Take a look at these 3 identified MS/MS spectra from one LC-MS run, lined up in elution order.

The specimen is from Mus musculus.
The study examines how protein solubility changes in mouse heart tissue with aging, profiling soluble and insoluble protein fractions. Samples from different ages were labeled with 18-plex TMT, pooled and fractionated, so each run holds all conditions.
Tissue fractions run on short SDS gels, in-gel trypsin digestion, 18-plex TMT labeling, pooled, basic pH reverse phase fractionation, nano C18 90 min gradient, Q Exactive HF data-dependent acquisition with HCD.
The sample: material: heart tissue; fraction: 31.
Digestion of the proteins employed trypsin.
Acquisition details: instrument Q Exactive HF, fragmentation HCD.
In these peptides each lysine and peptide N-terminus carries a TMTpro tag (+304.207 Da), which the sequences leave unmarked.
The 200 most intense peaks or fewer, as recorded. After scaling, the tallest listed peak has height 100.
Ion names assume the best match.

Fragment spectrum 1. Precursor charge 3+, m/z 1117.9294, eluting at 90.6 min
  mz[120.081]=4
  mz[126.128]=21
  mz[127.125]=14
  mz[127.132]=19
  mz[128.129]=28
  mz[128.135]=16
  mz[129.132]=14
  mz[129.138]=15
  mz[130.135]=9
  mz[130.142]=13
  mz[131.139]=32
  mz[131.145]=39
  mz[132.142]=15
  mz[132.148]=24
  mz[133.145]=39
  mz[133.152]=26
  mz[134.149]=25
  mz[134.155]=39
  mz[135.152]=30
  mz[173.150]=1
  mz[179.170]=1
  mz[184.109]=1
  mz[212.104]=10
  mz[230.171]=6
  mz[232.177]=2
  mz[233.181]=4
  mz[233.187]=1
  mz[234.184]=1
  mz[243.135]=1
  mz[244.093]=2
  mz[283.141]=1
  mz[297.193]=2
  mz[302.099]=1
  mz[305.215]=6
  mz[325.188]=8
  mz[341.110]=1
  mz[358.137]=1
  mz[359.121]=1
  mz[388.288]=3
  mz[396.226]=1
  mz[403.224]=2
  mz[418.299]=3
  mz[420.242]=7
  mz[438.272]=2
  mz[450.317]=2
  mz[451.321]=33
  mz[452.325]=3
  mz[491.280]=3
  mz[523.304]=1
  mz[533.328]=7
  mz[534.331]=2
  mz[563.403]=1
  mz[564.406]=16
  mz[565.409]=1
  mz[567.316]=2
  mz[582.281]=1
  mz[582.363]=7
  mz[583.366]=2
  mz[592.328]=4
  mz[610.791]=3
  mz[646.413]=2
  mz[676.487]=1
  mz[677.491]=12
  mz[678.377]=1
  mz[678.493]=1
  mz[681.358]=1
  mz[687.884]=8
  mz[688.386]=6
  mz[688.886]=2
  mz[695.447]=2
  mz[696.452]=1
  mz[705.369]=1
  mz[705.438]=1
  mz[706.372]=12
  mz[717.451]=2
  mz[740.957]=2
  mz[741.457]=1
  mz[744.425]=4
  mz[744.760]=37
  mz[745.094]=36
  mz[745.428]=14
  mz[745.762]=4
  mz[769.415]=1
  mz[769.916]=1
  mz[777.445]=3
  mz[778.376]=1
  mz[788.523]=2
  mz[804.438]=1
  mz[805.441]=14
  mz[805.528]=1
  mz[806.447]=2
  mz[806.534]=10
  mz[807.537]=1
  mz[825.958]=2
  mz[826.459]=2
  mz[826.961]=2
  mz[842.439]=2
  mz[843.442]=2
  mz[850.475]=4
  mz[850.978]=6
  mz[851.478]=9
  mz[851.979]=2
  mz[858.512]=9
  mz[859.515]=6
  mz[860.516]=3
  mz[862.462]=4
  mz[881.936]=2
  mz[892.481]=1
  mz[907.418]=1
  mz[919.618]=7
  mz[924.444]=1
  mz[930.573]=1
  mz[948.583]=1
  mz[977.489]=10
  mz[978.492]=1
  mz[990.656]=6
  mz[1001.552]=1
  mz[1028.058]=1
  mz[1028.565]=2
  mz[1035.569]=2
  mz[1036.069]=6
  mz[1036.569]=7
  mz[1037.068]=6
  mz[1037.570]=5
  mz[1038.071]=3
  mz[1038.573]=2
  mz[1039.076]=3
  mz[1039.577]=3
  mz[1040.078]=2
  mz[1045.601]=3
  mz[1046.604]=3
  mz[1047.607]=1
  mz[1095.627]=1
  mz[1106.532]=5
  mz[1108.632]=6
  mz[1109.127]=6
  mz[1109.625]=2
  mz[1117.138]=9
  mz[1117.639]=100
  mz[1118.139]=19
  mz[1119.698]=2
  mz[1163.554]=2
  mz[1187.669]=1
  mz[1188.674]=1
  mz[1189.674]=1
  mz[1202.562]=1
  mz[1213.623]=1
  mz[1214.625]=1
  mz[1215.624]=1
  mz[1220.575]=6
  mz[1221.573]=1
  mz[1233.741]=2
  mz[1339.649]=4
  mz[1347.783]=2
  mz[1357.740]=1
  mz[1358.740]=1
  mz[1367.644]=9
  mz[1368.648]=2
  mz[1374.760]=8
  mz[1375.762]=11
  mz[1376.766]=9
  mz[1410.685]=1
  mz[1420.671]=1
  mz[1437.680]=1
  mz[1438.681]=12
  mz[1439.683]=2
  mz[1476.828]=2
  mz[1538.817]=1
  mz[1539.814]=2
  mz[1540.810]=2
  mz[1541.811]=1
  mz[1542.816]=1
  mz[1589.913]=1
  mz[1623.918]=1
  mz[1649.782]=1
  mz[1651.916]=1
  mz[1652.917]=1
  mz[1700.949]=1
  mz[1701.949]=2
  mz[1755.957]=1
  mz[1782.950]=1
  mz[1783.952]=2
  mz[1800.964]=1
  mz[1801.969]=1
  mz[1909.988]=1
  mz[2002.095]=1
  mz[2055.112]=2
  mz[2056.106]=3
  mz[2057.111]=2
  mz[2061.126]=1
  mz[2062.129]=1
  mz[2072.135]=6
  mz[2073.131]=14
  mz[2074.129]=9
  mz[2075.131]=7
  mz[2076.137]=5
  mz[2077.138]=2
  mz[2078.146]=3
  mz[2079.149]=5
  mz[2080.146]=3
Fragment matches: tag reporter 134.155; tag reporter 133.145; tag reporter 131.145; y1 451.321; tag reporter 131.139; tag reporter 135.152; tag reporter 128.129; tag reporter 133.152; tag reporter 134.149; tag reporter 132.148; tag reporter 126.128; tag reporter 127.132; tag reporter 128.135; y2 564.406; tag reporter 129.138; tag reporter 132.142; tag reporter 129.132; tag reporter 127.125; b5 805.441; tag reporter 130.142; y3 677.491; b4 706.372; b12 1438.681; b7 977.489; y4 806.534; b11 1367.644; tag reporter 130.135; int. PNI 325.188; y5 919.618; b1 420.242; b10 1220.575; whole tag 305.215; y6 990.656; b8 1106.532; imm(F) 120.081; a11 1339.649; b3 592.328; b6 862.462; y1 M+1 452.325; b2 491.280; a5 777.445; b9 1163.554; int. PNILE 567.316; b12 M+1 1439.683; y7 1119.698; y4-H2O 788.523; y8 1233.741; b11 M+1 1368.648; y9 1347.783; int. PNIL 438.272; b5 M+1 806.447; y10 1476.828; int. EGG 244.093; b12-H2O 1420.671; y11 1589.913; y3 M+1 678.493; int. ENN 358.137; b7 M+1 978.492; int. APNI 396.226; int. GDE 302.099; a4 678.377; b10 M+1 1221.573; int. APN 283.141; a12 1410.685; y4 M+1 807.537; b10-H2O 1202.562; b14 1649.782; int. GDEG 359.121; int. PNILEN 681.358; y2 M+1 565.409
Top candidate: DATNVGDEGGFAPNILENNEALELLK (99%)
Elemental formula: C134[13C]14H237N33[15N]4O50; Theoretical neutral mass: 3350.7491 Da; Cleavages seen: 24 of 25; Protein's organism: Mus musculus

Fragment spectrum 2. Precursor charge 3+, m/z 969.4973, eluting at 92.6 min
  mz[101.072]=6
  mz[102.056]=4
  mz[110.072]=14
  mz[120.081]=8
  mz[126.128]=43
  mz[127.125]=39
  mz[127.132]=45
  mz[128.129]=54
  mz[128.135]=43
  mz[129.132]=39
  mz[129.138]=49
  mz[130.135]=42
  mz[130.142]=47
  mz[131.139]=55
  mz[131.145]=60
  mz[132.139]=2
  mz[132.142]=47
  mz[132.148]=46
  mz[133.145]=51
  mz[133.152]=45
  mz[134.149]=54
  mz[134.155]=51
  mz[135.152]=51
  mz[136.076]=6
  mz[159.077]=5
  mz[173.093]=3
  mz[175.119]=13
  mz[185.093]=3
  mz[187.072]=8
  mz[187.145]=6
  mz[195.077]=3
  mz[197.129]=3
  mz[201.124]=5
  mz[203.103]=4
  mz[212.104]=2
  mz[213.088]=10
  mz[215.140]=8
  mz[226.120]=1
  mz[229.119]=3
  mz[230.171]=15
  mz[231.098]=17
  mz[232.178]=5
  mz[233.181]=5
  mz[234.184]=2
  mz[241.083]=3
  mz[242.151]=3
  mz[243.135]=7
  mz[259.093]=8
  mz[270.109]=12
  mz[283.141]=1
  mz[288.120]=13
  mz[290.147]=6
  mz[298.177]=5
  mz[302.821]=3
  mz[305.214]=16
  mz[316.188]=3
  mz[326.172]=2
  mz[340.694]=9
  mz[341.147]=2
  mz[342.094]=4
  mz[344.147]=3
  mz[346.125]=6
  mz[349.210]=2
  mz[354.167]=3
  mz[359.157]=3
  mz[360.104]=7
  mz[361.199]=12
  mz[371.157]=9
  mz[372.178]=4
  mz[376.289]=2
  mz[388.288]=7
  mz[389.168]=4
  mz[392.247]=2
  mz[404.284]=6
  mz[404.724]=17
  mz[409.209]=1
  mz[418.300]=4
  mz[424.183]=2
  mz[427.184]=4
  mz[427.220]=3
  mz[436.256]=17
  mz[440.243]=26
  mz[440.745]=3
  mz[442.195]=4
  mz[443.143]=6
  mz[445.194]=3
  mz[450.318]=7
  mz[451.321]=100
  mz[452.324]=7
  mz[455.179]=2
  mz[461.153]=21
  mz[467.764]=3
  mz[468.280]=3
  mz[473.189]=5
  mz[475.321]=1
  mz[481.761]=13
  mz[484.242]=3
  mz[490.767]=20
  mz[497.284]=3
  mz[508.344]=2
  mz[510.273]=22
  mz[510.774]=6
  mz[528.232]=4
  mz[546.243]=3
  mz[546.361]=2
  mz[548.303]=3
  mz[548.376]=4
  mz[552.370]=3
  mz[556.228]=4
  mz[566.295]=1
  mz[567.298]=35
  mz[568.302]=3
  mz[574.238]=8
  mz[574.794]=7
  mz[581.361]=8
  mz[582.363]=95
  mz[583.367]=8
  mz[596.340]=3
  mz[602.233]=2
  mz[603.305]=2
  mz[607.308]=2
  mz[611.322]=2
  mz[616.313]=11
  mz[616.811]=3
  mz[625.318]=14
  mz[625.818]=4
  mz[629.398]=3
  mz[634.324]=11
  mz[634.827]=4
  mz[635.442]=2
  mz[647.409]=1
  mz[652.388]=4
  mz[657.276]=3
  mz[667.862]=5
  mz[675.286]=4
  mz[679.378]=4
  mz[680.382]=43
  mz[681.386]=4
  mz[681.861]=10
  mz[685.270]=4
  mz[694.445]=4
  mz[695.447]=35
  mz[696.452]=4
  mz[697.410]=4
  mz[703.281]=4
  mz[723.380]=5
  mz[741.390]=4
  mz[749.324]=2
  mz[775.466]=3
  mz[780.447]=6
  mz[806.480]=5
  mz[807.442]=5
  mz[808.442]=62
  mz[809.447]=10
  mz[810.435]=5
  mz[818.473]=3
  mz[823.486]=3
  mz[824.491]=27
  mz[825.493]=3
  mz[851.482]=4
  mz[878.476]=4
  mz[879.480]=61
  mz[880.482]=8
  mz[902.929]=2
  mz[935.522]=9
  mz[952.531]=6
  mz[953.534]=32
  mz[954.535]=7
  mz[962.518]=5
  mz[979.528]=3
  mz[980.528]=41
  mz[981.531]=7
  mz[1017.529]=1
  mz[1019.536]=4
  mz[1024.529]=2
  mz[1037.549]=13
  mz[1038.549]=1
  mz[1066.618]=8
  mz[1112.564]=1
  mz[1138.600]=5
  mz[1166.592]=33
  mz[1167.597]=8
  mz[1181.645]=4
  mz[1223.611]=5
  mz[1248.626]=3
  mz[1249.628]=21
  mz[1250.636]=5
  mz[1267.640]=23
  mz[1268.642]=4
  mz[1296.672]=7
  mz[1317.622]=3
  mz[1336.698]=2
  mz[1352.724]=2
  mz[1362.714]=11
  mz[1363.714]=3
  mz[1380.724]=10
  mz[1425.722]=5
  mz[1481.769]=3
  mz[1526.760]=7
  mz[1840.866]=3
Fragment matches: y1 451.321; y2 582.363; b4 808.442; b5 879.480; tag reporter 131.145; tag reporter 131.139; tag reporter 134.149; tag reporter 128.129; tag reporter 135.152; tag reporter 134.155; tag reporter 133.145; tag reporter 129.138; tag reporter 132.142; tag reporter 130.142; tag reporter 132.148; tag reporter 133.152; tag reporter 127.132; tag reporter 126.128; b3 680.382; tag reporter 128.135; tag reporter 130.135; b6 980.528; tag reporter 129.132; tag reporter 127.125; b2 567.298; y3 695.447; b8 1166.592; y5 953.534; y4 824.491; b9 1267.640; int. TEDD 461.153; b9-H2O 1249.628; b1 436.256; int. ET 231.098; whole tag 305.214; b7 1037.549; int. TGE 288.120; int. TGE-H2O 270.109; b10-H2O 1362.714; b10 1380.724; int. ET-H2O 213.088; b4 M+1 809.447; y5-H2O 935.522; b5 M+1 880.482; y2 M+1 583.367; int. TI 215.140; int. GE 187.072; y6 1066.618; b8 M+1 1167.597; int. EE 259.093; y8 1296.672; int. EDD 360.104; b6 M+1 981.531; y10 1526.760; int. IE 243.135; y5 M+1 954.535; y1 M+1 452.324; int. TI-CO 187.145; a6 952.531; imm(Q) 101.072; a4 780.447; int. TED 346.125; y4-H2O 806.480; int. TG 159.077; int. TIT-H2O 298.177; b9-H2O M+1 1250.636; a8 1138.600; b6-H2O 962.518; y9 1425.722; int. EDDI 473.189; int. DI-CO 201.124; int. ET-CO 203.103; y7 1181.645; y3 M+1 696.452; int. TGET 389.168; int. IEE 372.178; imm(E) 102.056; int. EDD-H2O 342.094; b7-H2O 1019.536; b9 M+1 1268.642; b3 M+1 681.386; a3 652.388; a5 851.482; int. TI-H2O 197.129; int. EE-H2O 241.083; int. IEE-H2O 354.167; b14 1840.866; b11 1481.769; int. TIT 316.188; b10-H2O M+1 1363.714; int. DI 229.119; int. AT 173.093; int. ATGE 359.157; b2 M+1 568.302; int. DDI 344.147; int. LQ 242.151; y4 M+1 825.493; a10 1352.724; tag reporter 132.139; b7 M+1 1038.549
Top candidate: MMLQATGETITEDDIEELMK (99%)
Elemental formula: C111[13C]14H210N24[15N]4O43S3; Theoretical neutral mass: 2905.4620 Da; Cleavages seen: 19 of 19; Protein's organism: Mus musculus

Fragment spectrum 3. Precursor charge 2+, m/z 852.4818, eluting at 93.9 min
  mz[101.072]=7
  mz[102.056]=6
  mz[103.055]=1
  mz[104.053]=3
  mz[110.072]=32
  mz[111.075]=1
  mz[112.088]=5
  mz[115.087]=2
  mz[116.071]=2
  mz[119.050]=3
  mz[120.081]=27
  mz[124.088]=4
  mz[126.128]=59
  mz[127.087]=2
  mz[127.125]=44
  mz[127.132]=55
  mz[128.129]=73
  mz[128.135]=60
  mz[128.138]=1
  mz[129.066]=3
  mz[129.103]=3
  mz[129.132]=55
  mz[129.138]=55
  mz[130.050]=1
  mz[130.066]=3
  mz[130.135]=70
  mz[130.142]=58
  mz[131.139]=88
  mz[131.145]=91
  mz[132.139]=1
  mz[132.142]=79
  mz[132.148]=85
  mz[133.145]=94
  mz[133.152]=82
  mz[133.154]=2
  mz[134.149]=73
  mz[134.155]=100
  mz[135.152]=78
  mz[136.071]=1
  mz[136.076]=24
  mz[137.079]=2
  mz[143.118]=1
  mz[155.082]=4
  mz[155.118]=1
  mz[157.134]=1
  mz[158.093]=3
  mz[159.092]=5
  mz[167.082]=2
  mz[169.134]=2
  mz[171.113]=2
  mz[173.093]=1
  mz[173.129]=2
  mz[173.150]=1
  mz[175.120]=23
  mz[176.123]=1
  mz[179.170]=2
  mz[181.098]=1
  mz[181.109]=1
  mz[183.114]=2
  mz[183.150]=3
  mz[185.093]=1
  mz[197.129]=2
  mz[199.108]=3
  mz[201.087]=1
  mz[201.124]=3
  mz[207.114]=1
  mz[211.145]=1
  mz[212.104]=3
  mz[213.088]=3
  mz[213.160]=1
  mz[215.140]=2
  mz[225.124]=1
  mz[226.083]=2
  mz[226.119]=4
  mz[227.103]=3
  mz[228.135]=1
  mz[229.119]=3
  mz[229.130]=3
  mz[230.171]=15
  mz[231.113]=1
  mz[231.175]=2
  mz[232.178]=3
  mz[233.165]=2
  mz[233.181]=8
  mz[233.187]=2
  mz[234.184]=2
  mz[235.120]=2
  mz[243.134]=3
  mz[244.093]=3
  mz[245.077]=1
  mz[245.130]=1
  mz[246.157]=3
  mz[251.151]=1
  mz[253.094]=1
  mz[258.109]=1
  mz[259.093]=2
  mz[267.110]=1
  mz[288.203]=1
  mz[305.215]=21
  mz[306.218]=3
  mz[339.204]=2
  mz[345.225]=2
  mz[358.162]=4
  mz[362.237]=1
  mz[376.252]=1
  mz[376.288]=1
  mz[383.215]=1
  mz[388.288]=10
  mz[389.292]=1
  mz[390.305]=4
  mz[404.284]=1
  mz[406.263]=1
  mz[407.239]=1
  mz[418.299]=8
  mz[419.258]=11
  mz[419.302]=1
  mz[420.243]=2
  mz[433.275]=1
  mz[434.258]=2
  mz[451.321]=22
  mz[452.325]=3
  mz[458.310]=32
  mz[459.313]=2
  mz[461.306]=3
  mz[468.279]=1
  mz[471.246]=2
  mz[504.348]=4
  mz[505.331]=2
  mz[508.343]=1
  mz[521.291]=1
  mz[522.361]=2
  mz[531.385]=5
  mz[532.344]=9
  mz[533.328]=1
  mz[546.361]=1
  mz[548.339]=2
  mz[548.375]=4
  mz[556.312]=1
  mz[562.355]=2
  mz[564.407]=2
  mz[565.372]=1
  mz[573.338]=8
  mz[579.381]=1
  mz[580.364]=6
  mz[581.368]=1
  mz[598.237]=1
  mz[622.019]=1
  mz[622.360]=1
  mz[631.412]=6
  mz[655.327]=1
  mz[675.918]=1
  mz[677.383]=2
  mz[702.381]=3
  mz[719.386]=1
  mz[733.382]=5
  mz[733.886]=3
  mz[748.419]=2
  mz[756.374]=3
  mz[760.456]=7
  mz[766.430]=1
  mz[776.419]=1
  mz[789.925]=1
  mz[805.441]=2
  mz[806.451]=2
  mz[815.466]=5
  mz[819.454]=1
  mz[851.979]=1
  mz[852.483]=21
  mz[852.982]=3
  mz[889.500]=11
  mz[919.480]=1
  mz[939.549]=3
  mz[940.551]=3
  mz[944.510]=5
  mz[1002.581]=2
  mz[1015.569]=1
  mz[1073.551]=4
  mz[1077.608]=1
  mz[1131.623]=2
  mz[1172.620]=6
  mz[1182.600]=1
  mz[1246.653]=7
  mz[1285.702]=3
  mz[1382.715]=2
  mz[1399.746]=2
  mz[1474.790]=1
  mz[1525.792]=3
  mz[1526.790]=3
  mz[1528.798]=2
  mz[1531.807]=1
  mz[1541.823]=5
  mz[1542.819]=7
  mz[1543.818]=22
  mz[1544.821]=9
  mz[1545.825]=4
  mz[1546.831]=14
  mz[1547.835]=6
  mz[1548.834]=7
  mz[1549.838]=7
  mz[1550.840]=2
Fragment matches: tag reporter 134.155; tag reporter 133.145; tag reporter 131.145; tag reporter 131.139; tag reporter 132.148; tag reporter 133.152; tag reporter 132.142; tag reporter 135.152; tag reporter 134.149; tag reporter 128.129; tag reporter 130.135; tag reporter 128.135; tag reporter 126.128; tag reporter 130.142; tag reporter 129.132; tag reporter 127.132; tag reporter 129.138; tag reporter 127.125; y4 458.310; y1 175.120; p++ 852.483; whole tag 305.215; b1 419.258; b5 889.500; b2 532.344; y5 573.338; b4 760.456; b8 1246.653; y10 1172.620; imm(E) 102.056; b3 631.412; y7 815.466; y8 944.510; imm(R-NH3) 112.088; a2 504.348; y9 1073.551; int. VEE 358.162; y11 1285.702; y2 246.157; y1-NH3 158.093; y6 702.381; y2-NH3 229.130; whole tag M+1 306.218; p++ M+1 852.982; y3 345.225; tag reporter 133.154; b6 1002.581; y4 M+1 459.313; int. IVEE 471.246; b7 1131.623; tag reporter 128.138; tag reporter 132.139; y5-NH3 556.312; y1 M+1 176.123
Top candidate: NIVEEIEDLVAR (99%)
Elemental formula: C68[13C]7H127N17[15N]2O25; Theoretical neutral mass: 1702.9426 Da; Cleavages seen: 11 of 11; Protein's organism: Mus musculus